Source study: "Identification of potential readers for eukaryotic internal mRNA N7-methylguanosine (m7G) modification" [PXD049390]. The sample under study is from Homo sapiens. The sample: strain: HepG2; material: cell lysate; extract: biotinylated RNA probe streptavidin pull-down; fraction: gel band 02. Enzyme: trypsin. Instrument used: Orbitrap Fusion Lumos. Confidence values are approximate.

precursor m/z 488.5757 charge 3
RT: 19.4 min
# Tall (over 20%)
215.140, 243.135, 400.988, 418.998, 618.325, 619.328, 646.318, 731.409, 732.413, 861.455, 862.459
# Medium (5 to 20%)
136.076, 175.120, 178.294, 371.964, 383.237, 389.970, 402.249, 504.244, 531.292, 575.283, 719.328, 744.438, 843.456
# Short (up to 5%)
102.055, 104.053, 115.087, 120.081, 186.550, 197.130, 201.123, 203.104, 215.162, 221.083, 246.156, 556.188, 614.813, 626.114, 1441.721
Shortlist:
#1 YLNEAAGVAAEEAR (0.90)
Formula: C62H98N18O23 | Mass error: +0.0 ppm | Explained intensity: 13% | Protein: 5'-3' exoribonuclease 1 (XRN1, Q8IZH2) | Location: 369-382 | Organism: Homo sapiens | Measured neutral mass: 1462.705 Da | Order not fixed by the main ion series: Y1-G7
Fragment ions: {"175.120": "y1", "246.156": "y2", "504.244": "y4", "575.283": "y5", "646.318": "y6", "719.328": "b7", "102.055": "imm(E)", "136.076": "imm(Y)"}
Likely interfering peptide: IEISELNR, charge 2, m/z 487.27; its peaks: b2 243.135, y3 402.249, y4 531.292, y5 618.325, y6 731.409